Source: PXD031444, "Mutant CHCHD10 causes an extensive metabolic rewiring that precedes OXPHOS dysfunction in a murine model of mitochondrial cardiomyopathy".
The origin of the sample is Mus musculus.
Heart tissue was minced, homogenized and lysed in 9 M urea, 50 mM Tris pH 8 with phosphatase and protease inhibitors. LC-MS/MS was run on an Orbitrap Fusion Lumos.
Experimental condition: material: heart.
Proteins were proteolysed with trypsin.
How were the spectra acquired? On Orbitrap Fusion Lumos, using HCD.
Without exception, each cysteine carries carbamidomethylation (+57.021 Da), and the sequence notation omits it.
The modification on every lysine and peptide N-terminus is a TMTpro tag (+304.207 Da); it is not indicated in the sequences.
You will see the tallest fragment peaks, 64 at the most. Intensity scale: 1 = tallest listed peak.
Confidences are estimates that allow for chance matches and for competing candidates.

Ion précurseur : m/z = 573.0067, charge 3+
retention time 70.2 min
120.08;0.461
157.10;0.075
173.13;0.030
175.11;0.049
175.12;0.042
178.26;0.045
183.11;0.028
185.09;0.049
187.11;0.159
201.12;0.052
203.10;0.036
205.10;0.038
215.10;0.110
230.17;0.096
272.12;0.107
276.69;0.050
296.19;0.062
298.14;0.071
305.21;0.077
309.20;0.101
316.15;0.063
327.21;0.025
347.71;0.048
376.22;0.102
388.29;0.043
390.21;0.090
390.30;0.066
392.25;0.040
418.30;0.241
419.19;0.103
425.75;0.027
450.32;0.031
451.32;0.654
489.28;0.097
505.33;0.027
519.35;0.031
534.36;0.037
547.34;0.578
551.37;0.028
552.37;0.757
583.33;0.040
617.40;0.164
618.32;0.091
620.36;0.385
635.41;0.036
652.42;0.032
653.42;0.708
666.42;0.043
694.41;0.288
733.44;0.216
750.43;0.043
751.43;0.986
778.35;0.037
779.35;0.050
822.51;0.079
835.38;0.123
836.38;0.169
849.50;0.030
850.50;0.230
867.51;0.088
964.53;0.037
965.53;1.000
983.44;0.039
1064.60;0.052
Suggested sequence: IEFGVDVTTK (prob. 99%)
Chemical formula: C66[13C]14H131N13[15N]4O23; Theoretical neutral mass: 1715.9955 Da; Precursor error: +1.6 ppm; Intensity explained: 76%; Cleavages seen: 9 of 9; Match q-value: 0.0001; Taxon: Mus musculus; Neutral mass: 1715.998 Da; Residues whose order the peaks leave open: none
Assignments: b6 (965.53), b4 (751.43), y2 (552.37), y3 (653.42), y1 (451.32), b2 (547.34), imm(F) (120.08), b3 (694.41), b1 (418.30), b5 (850.50), internal VD-CO (187.11), internal VD (215.10), internal GVD (272.12), internal FGVD (419.19), y5 (867.51), a5 (822.51), tag ion (305.21), internal GV (157.10), internal DVT-H2O (298.14), a1 (390.30), internal DVT (316.15), internal VT (201.12), b7 (1064.60), y2 2+ (276.69), internal TT-CO (175.11), internal TT-H2O (185.09), a3 (666.42), internal FG (205.10), y2-H2O (534.36), internal TT (203.10), y3-H2O (635.41), a2 (519.35), y5-H2O (849.50), internal VT-CO (173.13), internal VT-H2O (183.11), y3 2+ (327.21)
Probable co-eluting peptide: SLDLFGCEVTNR/3 at m/z 572.30, with y1 (175.12), y3 (390.21), y4 (489.28), b2 (505.33), y5 (618.32), b3 (620.36), b4 (733.44), y6 (778.35), y7 (835.38)